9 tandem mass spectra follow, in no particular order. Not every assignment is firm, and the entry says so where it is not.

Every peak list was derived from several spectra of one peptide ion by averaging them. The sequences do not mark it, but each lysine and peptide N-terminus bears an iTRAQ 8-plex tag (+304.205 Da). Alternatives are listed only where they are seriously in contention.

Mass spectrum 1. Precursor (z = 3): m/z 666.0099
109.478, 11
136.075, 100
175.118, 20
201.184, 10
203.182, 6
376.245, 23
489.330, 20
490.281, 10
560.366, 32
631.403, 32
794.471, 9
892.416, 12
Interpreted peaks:
m/z 175.118: y1+
m/z 490.281: y4+
m/z 892.416: y8+
m/z 376.245: b1+
m/z 489.330: b2+
m/z 560.366: b3+
m/z 631.403: b4+
m/z 794.471: b5+
m/z 136.075: imm. Y
Peptide candidates: {"ALAAYYFGSEEAMIR": "confident"}
Formula: C84[13C]7H138N21[15N]O26S

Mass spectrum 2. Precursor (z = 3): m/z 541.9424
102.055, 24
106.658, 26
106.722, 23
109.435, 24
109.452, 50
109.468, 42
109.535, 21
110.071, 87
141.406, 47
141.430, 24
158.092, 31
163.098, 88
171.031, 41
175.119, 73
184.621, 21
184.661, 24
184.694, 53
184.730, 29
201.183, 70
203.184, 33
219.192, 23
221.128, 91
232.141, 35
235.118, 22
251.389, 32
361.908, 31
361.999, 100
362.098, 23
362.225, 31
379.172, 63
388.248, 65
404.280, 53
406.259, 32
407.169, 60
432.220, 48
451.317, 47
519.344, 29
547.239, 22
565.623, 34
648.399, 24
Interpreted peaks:
m/z 175.119: y1+
m/z 232.141: y2+
m/z 432.220: y4+
m/z 547.239: y5+
m/z 406.259: b1+
m/z 519.344: b2+
m/z 158.092: y1-NH3+
m/z 102.055: imm. E
Peptide candidates: {"TIEVN[Deamidated]NTDAEGR": "leaning", "TIEVNN[Deamidated]TDAEGR": "doubtful"}
Too few site-determining ions to place the modification firmly.

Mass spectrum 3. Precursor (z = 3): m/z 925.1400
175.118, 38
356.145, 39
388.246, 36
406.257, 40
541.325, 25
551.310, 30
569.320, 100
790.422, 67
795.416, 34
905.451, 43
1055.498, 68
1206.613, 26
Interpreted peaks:
m/z 175.118: y1+
m/z 790.422: y7+
m/z 905.451: y8+
m/z 1206.613: y11+
m/z 406.257: b1+
m/z 569.320: b2+
m/z 795.416: b4+
m/z 1055.498: b6+
m/z 551.310: b2-H2O+
m/z 541.325: a2+
m/z 356.145: internal PEE
Peptide candidates: {"TYPEEMIQTGISTIDVMNSIAR": "fairly confident"}
Formula: C112[13C]7H197N30[15N]O40S2

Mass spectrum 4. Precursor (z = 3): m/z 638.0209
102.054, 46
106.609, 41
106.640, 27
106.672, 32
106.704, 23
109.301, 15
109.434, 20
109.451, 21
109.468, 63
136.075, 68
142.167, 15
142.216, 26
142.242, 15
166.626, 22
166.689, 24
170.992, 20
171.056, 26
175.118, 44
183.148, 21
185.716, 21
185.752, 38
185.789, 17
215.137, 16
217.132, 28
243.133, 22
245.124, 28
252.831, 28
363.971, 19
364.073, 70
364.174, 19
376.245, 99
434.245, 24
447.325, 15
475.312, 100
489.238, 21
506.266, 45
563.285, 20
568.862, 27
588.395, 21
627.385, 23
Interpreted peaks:
m/z 175.118: y1+
m/z 506.266: y4+
m/z 376.245: b1+
m/z 475.312: b2+
m/z 588.395: b3+
m/z 245.124: y2-NH3+
m/z 489.238: y4-NH3+
m/z 102.054: imm. E
m/z 136.075: imm. Y
Peptide candidates: {"AVIELENYGLPFSR": "fairly confident"}
Formula: C81[13C]7H138N21[15N]O25

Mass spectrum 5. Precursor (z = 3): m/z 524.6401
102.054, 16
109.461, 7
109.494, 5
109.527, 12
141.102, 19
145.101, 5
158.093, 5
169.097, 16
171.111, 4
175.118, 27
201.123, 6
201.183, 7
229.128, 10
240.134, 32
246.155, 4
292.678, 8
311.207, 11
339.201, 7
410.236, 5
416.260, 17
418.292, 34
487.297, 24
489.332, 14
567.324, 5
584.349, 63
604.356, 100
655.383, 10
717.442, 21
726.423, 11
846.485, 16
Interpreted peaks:
m/z 175.118: y1+
m/z 246.155: y2+
m/z 416.260: y4+
m/z 487.297: y5+
m/z 584.349: y6+
m/z 292.678: y6++
m/z 655.383: y7+
m/z 726.423: y8+
m/z 418.292: b1+
m/z 489.332: b2+
m/z 604.356: b3+
m/z 717.442: b4+
m/z 846.485: b5+
m/z 158.093: y1-NH3+
m/z 229.128: y2-NH3+
m/z 567.324: y6-NH3+
m/z 141.102: internal AP-CO
m/z 169.097: internal AP
m/z 171.111: internal AV
m/z 240.134: internal AAP
m/z 339.201: internal PAAV
m/z 410.236: internal PAAVA
m/z 102.054: imm. E
Peptide candidates: {"LADLEAAPAAVAR": "confident"}
Formula: C62[13C]7H118N19[15N]O21

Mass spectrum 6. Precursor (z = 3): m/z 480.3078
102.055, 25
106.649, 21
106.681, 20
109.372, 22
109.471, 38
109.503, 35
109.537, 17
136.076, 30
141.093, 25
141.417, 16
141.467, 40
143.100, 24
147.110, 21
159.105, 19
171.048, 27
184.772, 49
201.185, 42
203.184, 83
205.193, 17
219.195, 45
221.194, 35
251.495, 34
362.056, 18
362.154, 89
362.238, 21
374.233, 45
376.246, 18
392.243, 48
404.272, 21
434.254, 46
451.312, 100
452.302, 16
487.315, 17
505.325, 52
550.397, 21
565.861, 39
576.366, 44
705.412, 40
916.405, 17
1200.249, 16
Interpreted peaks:
m/z 451.312: y1+
m/z 550.397: y2+
m/z 392.243: b1+
m/z 505.325: b2+
m/z 576.366: b3+
m/z 705.412: b4+
m/z 487.315: b2-H2O+
m/z 102.055: imm. E
Peptide candidates: {"SLAEIAVK": "confident"}
Formula: C51[13C]14H115N15[15N]2O18; From protein: T-complex protein 1 subunit epsilon (CCT5, O04450); Residues: 180-187

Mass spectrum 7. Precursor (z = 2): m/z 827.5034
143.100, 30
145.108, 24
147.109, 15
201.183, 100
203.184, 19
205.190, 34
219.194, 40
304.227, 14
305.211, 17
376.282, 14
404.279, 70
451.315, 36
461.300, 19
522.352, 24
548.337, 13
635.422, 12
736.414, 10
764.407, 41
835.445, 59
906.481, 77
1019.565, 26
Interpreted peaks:
m/z 451.315: y1+
m/z 522.352: y2+
m/z 404.279: b1+
m/z 461.300: b2+
m/z 548.337: b3+
m/z 764.407: b5+
m/z 835.445: b6+
m/z 906.481: b7+
m/z 1019.565: b8+
m/z 376.282: a1+
m/z 736.414: a5+
m/z 305.211: intact tag
Peptide candidates: {"VGSSEAALLAK": "confident"}
Formula: C59[13C]14H128N18[15N]2O22

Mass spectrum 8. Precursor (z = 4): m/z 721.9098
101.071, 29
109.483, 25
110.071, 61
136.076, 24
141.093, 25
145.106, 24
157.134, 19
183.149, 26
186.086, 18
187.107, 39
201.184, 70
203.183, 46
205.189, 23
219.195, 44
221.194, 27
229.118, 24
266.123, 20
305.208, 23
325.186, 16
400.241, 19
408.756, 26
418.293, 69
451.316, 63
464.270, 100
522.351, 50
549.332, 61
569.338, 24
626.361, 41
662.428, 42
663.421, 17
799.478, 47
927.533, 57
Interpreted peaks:
m/z 451.316: y1+
m/z 522.351: y2+
m/z 418.293: b1+
m/z 549.332: b2+
m/z 662.428: b3+
m/z 799.478: b4+
m/z 400.241: b4++
m/z 927.533: b5+
m/z 464.270: b5++
m/z 569.338: b7++
m/z 626.361: b9++
m/z 186.086: internal GQ
m/z 229.118: internal ID
m/z 266.123: internal HQ
m/z 325.186: internal PLGG
m/z 101.071: imm. Q
m/z 110.071: imm. H
m/z 305.208: intact tag
m/z 663.421: b3+ isotope
Peptide candidates: {"IMIHQPLGGASGQAIDVEIQAK": "fairly confident"}
Formula: C113[13C]14H214N34[15N]2O37S; From protein: ATP-dependent Clp protease proteolytic subunit 4, chloroplastic (CLPP4, Q94B60); Residues: 180-201

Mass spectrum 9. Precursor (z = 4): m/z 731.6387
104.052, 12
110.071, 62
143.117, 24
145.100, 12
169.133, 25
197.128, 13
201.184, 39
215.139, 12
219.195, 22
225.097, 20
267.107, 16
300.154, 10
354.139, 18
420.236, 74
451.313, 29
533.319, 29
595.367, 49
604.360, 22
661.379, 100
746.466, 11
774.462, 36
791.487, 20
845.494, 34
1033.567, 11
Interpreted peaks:
m/z 451.313: y1+
m/z 595.367: y3+
m/z 791.487: y5+
m/z 420.236: b1+
m/z 533.319: b2+
m/z 604.360: b3+
m/z 661.379: b4+
m/z 774.462: b5+
m/z 845.494: b6+
m/z 1033.567: b8+
m/z 746.466: a5+
m/z 169.133: internal PV-CO
m/z 197.128: internal PV
m/z 225.097: internal SH
m/z 267.107: internal HE
m/z 300.154: internal GIE
m/z 354.139: internal ESH
m/z 104.052: imm. M
m/z 110.071: imm. H
Peptide candidates: {"DIAGIAMGIEIESHEFDPVGSK": "fairly confident"}
Formula: C115[13C]14H207N31[15N]2O41S; From protein: Glutathione S-transferase F7 (GSTF7, Q9SRY5); Residues: 93-114

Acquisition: The sample analysed here came from Arabidopsis thaliana. Ions fragmented via HCD.